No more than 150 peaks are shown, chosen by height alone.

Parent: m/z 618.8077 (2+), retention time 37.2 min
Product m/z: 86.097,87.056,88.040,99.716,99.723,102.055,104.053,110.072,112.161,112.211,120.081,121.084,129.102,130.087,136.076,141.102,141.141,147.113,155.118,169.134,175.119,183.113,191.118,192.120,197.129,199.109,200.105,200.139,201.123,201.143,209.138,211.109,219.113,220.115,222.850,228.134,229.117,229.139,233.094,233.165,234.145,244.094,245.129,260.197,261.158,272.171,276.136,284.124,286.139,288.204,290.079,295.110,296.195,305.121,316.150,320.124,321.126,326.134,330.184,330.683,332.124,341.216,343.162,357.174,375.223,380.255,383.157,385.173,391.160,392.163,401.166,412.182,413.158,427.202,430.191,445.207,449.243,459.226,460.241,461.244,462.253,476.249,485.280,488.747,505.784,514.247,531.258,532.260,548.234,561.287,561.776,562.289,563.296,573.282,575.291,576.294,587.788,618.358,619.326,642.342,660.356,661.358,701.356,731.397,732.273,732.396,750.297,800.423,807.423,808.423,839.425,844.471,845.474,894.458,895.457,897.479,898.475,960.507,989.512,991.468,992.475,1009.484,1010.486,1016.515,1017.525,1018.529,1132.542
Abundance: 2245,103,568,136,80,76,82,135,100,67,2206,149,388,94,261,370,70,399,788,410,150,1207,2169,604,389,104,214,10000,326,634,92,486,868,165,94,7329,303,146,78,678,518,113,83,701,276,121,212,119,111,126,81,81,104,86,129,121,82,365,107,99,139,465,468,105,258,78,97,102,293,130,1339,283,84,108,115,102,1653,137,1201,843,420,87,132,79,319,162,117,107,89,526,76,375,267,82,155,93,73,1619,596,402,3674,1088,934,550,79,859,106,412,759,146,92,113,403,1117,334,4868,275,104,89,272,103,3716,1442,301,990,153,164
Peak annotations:
- y1 +K, 147.113
- y2 +L, 260.197
- y3 +D, 375.223
- y6 +PTS, 660.356
- y7 +F, 807.423
- y8 +S, 894.458
- y9 +D, 1009.484
- b2 +NI, 228.134
- b3 +D, 343.162
- b4 +S, 430.191
- y1-18, 129.102
- y1-17, 130.087
- y6-18, 642.342
- y9-18, 991.468
- b2-17, 211.109
- b3-17, 326.134
- b4-18, 412.182
- a1, 87.056
- a2, 200.139
- internal PT, 199.109
- internal ID-28, 201.123
- internal ID, 229.117
- internal FP, 245.129
- internal PTS, 286.139
- internal IDS, 316.150
- internal PTSD, 401.166
- internal PTSDL, 514.247
- Imm-L/I, 86.097
- Imm-D, 88.040
- Imm-F, 120.081
- Imm-F+i, 121.084
- a2+i, 201.143
- b2+i, 229.139
- y6+i, 661.358
- y7+i, 808.423
- y8+i, 895.457
- y9-18+i, 992.475
- y9+i, 1010.486
Candidates, best first:
1. NIDSFPTSDLK, probability 99%
Calculated mass: 1235.6034 Da
Intensity explained: 56%
Backbone bonds with an ion: 7 of 10
From protein: Carboxylic ester hydrolase (PSYICH_LOCUS5101, A0A9P0GAY5)
Protein positions: 471-481
Protein's organism: Psylliodes chrysocephalus
Measured neutral mass: 1235.601 Da
Likely also present: LNIPVSEVNPR (2+), giving y1 175.119, y2 272.171, b3 341.216, y4 485.280, y6 701.356, y7 800.423, y8 897.479

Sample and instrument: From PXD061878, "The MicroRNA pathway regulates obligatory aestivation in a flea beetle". Origin (species): Psylliodes chrysocephalus. Sample conditions: material: whole body, adult females (pool of 4). Enzymatic digestion was performed using trypsin. Tandem mass spectra were obtained on Q Exactive by means of HCD fragmentation.